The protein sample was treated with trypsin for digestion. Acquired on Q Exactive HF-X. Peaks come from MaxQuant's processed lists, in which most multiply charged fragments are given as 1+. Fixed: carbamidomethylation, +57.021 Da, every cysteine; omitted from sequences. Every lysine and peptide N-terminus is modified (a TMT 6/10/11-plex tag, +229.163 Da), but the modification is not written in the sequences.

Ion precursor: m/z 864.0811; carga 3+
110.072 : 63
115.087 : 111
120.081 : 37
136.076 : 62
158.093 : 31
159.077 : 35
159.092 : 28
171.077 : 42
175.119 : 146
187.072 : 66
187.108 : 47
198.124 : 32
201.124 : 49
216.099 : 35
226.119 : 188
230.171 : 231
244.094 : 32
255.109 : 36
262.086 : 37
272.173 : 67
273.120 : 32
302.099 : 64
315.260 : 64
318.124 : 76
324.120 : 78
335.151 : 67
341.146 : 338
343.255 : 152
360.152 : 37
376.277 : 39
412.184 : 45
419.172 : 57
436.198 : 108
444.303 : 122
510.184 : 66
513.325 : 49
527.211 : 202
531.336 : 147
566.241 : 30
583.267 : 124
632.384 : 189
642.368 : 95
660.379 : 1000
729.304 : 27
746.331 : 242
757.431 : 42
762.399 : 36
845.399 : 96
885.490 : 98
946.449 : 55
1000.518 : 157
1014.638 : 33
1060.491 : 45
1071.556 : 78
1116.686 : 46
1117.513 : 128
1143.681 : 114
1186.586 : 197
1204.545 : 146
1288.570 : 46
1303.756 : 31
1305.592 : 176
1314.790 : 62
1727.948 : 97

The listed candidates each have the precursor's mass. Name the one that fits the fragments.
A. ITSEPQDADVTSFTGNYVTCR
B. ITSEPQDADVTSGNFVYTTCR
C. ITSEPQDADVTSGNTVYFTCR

ITSEPQDADVTSGNTVYFTCR, candidate C.

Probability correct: 99%
Matched peaks:
ion	m/z
b4	660.379
internal-PQD	341.146
y5	746.331
tag ion	230.171
internal-PQDAD	527.211
b9	1186.586
a4	632.384
internal-PQ	226.119
y11	1305.592
b7	1000.518
b1	343.255
b3	531.336
y1	175.119
y10	1204.545
y9	1117.513
y4	583.267
b2	444.303
y3	436.198
b6	885.490
y6	845.399
b4-H2O	642.368
b8	1071.556
y2-NH3	318.124
y2	335.151
internal-DA	187.072
internal-DAD	302.099
a1	315.260
immonium Y	136.076
y3-NH3	419.172
y7	946.449
b3-H2O	513.325
internal-VT	201.124
y11-NH3	1288.570
internal-PQDA	412.184
y8	1060.491
b5	757.431
internal-TSGN	360.152
immonium F	120.081
internal-TC	262.086
internal-GNT-H2O	255.109
internal-NT	216.099
internal-DA-CO	159.077
internal-GNT	273.120
internal-QD	244.094
internal-PQ-CO	198.124
y1-NH3	158.093
y4-NH3	566.241
y5-NH3	729.304